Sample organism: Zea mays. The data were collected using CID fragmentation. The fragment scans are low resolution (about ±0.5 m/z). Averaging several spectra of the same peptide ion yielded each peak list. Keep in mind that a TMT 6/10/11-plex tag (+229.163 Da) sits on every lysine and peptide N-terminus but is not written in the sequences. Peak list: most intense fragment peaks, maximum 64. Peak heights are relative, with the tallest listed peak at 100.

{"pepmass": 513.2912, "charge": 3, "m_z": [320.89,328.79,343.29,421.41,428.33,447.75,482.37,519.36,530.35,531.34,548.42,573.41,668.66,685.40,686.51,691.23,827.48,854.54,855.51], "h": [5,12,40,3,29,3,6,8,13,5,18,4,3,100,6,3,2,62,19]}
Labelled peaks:
530.35: y4
519.36: a3
854.54: y8 or b6
531.34: y4 isotope
Assignment: GLFHGLPGFHAR, 60%